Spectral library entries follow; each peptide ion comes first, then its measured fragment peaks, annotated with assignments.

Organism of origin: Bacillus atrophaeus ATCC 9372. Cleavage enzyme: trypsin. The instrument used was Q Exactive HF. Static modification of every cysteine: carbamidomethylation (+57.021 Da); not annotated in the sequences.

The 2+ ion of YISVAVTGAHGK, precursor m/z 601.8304
84.045	3	?
84.081	6	immonium K-NH3
86.097	27	immonium L/I
87.056	5	?
102.420	3	?
110.072	8	immonium H
115.087	4	?
129.102	12	y1-H2O
130.295	3	?
136.075	63	immonium Y
147.112	7	y1
159.113	9	?
172.071	5	?
175.118	9	?
185.167	3	?
187.107	5	y2-NH3
201.123	4	internal-IS
204.134	3	y2
211.119	4	?
213.159	10	?
239.112	3	?
249.159	100	a2
258.145	8	internal-SVA
260.196	17	?
277.154	30	b2
284.173	5	?
286.114	6	?
328.460	3	?
341.192	12	y3
342.201	19	?
346.175	20	b3-H2O
364.184	14	b3
370.706	4	y8++
371.228	5	internal-ISVA
373.256	4	?
385.182	5	?
434.988	3	?
445.244	4	b4-H2O
469.251	10	y5
553.766	4	?
562.283	7	?
570.302	25	y6
571.286	10	?
574.778	4	?
580.306	5	?
583.785	5	?
584.286	6	?
591.805	5	?
592.300	15	?
592.789	18	?
637.330	7	?
669.366	29	y7
717.367	11	?
722.391	4	y8-H2O
723.376	7	y8-NH3
740.404	52	y8
816.431	4	?
817.434	6	?
829.339	4	?
839.476	15	y9
908.481	5	?
926.502	83	y10
962.498	4	?
1141.193	3	?
Assignment confidence: 99%

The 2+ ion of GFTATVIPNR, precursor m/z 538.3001
84.081	10	?
86.097	33	immonium L/I
110.071	4	?
120.081	31	immonium F
129.102	14	?
131.081	5	?
136.075	43	?
145.097	11	internal-TA-CO
147.112	7	?
149.045	5	?
155.081	5	internal-TA-H2O
159.075	6	?
173.092	12	internal-TA
175.119	18	y1
177.102	65	a2
199.106	9	?
201.121	5	internal-TV
205.097	34	b2
227.101	19	?
231.112	6	?
234.144	19	?
249.127	4	?
249.159	44	?
250.159	4	?
254.148	6	?
256.127	9	?
262.118	5	?
277.154	5	?
288.133	45	b3-H2O
299.061	18	?
300.061	10	?
301.058	19	?
306.143	28	b3
327.200	5	?
331.175	20	?
340.186	13	?
355.194	6	?
359.170	18	b4-H2O
369.186	20	y3-NH3
376.720	7	y7-H2O++
386.213	96	y3
396.718	5	?
400.212	55	?
417.033	10	?
427.247	18	y8-H2O++
442.211	7	?
460.238	40	?
461.236	5	?
478.229	5	b5
499.297	74	y4
541.271	6	?
559.283	8	b6-H2O
566.279	5	?
573.321	20	?
588.367	8	?
598.365	66	y5
699.413	100	y6
702.365	12	?
752.434	7	y7-H2O
758.470	7	?
770.449	43	y7
799.419	28	?
853.482	8	y8-H2O
871.501	21	y8
Assignment confidence: 99%